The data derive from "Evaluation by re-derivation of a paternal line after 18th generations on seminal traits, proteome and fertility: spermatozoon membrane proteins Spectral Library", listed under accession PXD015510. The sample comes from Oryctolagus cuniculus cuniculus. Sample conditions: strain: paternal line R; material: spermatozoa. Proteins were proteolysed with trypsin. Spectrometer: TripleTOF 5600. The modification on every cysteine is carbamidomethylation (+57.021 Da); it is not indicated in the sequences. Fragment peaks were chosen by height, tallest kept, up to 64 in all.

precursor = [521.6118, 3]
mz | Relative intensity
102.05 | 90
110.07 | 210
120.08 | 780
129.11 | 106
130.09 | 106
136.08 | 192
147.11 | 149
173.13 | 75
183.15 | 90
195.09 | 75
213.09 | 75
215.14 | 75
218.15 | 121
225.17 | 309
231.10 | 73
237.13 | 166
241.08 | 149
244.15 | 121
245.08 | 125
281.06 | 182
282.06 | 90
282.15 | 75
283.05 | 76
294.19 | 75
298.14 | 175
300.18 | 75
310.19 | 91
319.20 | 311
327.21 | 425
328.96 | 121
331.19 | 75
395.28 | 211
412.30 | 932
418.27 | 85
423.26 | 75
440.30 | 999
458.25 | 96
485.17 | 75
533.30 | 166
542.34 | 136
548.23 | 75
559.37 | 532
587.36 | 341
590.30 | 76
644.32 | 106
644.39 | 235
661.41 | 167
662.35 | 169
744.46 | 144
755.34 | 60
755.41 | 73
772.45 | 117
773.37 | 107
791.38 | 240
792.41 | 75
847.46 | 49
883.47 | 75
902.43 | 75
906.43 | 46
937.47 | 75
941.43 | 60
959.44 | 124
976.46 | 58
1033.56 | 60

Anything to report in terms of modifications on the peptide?
No, there is none to report.

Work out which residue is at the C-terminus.
It is lysine (K).

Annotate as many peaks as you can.
218.15 = y2 +AK, 319.20 = y3 +T, 418.27 = y4 +V, 533.30 = y5 +D, 662.35 = y6 +E, 791.38 = y7 +E, 976.46 = y9 +GQ, 327.21 = b3 +RIG, 440.30 = b4 +I, 587.36 = b5 +F, 294.19 = b5^2+, 644.39 = b6 +G, 772.45 = b7 +Q, 130.09 = y1-NH3, 644.32 = y6-H2O, 773.37 = y7-H2O, 959.44 = y9-NH3, 310.19 = b3-NH3, 755.41 = b7-NH3, 883.47 = b8-H2O, 412.30 = a4, 559.37 = a5, 245.08 = internal-ED, 102.05 = Imm-E, 120.08 = Imm-F

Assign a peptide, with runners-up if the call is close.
{"RIGIFGQEEDVTAK": "99%"}